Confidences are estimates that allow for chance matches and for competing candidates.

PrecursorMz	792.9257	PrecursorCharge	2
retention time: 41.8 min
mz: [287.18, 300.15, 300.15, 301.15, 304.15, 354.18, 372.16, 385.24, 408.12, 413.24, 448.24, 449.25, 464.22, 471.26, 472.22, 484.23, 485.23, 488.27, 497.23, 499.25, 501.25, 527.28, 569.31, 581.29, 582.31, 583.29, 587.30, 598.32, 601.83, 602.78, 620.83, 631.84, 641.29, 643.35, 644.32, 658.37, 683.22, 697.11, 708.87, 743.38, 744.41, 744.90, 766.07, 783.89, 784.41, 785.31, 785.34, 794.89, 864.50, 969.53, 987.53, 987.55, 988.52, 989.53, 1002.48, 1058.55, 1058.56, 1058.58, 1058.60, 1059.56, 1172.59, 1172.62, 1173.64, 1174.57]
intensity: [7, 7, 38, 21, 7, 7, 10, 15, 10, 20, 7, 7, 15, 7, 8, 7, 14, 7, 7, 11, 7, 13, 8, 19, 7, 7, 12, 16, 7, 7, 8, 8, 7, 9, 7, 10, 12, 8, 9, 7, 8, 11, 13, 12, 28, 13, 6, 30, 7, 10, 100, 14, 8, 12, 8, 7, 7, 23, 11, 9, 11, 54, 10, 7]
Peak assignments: b3 300.15, a4 385.24, b4 413.24, y4 448.24, b5 527.28, b6-NH3 581.29, b6 598.32, y12^2+ 643.35, y14^2+ 743.38, prec-NH3^2+ 784.41, y9-H2O 969.53, y9 987.53, y10 1058.58, y11 1172.62
Candidate peptides: {"VAEINAPVETISDVK": "strong"}
Chemical formula: C69H117N17O25
Precursor mass error: -2.4 ppm
Backbone bonds with an ion: 6 of 14
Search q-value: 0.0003
Source protein: Carboxypeptidase regulatory-like domain-containing protein (NEF87_005053, A0ABY6HZG1)
Residues: 1247-1261
Species: Candidatus Lokiarchaeum
Precursor neutral mass: 1583.837 Da

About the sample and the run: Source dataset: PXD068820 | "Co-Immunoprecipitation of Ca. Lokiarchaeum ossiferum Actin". Taxonomy: Candidatus Lokiarchaeum ossiferum. The study asks which proteins interact with the archaeal actin homologue (Lokiactin) in the Asgard archaeon Candidatus Lokiarchaeum ossiferum, as part of work on actin-dependent protrusion dynamics and crawling motility. Formaldehyde-crosslinked enrichment cultures were lysed, and Lokiactin complexes were immunoprecipitated with an anti-Lokiactin antibody, with IgG beads as the negative control, in replicate pull-downs. Protease for the digest: trypsin. Data were collected on timsTOF HT.